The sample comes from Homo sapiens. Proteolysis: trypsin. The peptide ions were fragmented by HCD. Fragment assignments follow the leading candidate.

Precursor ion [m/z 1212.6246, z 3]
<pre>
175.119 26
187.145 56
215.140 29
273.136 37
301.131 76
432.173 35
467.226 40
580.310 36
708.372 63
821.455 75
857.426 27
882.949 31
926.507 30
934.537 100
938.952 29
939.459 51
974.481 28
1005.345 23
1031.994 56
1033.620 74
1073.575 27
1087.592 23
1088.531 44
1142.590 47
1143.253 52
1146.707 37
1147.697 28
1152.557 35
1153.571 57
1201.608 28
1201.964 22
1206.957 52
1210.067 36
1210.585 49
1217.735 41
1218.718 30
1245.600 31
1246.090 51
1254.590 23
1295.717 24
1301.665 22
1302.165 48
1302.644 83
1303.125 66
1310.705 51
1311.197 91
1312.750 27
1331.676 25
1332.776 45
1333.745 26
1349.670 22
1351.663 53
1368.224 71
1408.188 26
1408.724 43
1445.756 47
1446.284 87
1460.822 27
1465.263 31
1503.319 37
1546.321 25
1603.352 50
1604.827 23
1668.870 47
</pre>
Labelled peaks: 175.119 is y1 +R; 467.226 is y3 +YE; 580.310 is y4 +L; 708.372 is y5 +Q; 821.455 is y6 +L; 934.537 is y7 +I; 1033.620 is y8 +V; 1146.707 is y9 +L; 1217.735 is y10 +A; 1332.776 is y11 +D; 1460.822 is y12 +Q; 1310.705 is y22(2+); 1445.756 is y25(2+) +GVN; 301.131 is b2 +NW; 432.173 is b3 +M; 1349.670 is b12; 857.426 is b15(2+) +NHL; 938.952 is b16(2+) +Y; 974.481 is b17(2+) +A; 1031.994 is b18(2+) +D; 1088.531 is b19(2+) +L; 1152.557 is b20(2+) +Q; 1210.067 is b21(2+) +D; 1245.600 is b22(2+) +A; 1351.663 is b24(2+) +LV; 1408.188 is b25(2+) +I; 1408.724 is y24-17(2+); 273.136 is a2; 1206.957 is parent-17(3+); 939.459 is b16(2+) iso1; 1311.197 is y22(2+) iso1
Call: NWMNSLGVNPHVNHLYADLQDALVILQLYER (confidence 0.99)
PTMs: none; Calculated monoisotopic mass: 3634.8355 Da; Error: +4.5 ppm; Explained intensity: 52%; Bonds covered: 20 of 30; Taxon: Homo sapiens; Order not fixed by the main ion series: N1-W2, N4-L6, G7-N9, P10-V12, N13-L15, Y29-E30